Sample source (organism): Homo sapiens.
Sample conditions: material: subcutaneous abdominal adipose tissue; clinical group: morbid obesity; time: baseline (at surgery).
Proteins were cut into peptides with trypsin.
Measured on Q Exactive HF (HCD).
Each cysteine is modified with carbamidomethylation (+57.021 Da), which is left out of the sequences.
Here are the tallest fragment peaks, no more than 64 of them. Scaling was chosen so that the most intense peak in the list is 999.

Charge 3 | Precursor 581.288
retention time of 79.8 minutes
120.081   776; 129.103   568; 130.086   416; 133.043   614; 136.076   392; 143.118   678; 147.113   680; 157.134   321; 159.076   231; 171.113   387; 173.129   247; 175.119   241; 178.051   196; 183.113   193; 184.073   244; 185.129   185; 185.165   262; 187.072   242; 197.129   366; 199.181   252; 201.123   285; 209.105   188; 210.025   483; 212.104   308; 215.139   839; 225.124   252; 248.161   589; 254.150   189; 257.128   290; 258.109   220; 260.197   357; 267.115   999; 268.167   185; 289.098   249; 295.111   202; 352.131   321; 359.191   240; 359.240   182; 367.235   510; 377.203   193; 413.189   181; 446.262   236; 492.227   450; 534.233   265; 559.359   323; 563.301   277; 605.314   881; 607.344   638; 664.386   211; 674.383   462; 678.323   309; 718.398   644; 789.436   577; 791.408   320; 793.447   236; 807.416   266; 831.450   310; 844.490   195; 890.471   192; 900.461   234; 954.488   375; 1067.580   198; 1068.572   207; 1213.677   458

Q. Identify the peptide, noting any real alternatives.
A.
* MYGISLCQAILDETK (0.99)

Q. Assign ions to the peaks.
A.
129.10: y1-H2O+
130.09: y1-NH3+
133.04: immonium C(cam)
136.08: immonium Y
147.11: y1+
248.16: y2+
267.12: a2+
295.11: b2+
352.13: b3+
359.19: y3-H2O+
377.20: y3+
492.23: y4+
534.23: b5-H2O+
605.31: y5+
718.40: y6+
789.44: y7+
900.46: y8-NH3+

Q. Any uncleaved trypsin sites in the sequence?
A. None were missed.

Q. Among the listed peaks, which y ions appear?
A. y1, y2, y3, y4, y5, y6 and y7.